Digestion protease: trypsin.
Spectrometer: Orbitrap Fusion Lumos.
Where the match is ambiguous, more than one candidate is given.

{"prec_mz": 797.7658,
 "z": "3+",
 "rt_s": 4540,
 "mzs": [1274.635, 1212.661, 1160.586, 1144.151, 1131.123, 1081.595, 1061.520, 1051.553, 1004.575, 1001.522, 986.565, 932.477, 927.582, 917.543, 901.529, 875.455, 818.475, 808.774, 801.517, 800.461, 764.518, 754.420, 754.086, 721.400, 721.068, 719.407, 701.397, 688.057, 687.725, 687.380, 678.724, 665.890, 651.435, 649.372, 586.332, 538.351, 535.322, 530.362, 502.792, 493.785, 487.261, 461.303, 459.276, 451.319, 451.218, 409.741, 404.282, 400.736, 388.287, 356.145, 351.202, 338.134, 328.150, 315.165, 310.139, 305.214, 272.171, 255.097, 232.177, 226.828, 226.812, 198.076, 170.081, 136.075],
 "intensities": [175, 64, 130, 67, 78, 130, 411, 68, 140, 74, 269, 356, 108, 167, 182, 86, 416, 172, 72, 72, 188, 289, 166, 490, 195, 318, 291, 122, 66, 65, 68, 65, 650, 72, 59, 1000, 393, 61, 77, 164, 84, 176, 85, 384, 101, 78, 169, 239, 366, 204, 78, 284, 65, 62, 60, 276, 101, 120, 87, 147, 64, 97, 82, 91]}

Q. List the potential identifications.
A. [TMTpro]-VMPSVVSINVEGSTTVNTPR
ID confidence: 99%
Lower-ranked matches: none

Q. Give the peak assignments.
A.
y2 +PR	272.17
y4 +NT	487.26
y5 +V	586.33
y6 +T	687.38
y8 +ST	875.46
y9 +G	932.48
y10 +E	1061.52
y11 +V	1160.59
y12 +N	1274.64
b1 +[TMTpro]-V	404.28
b2 +M	535.32
b4 +PS	719.41
b5 +V	818.48
b6 +V	917.54
b7 +S	1004.58
b4-H2O	701.40
b5-H2O	800.46
b7-H2O	986.57
int SIN	315.17
tag ion	305.21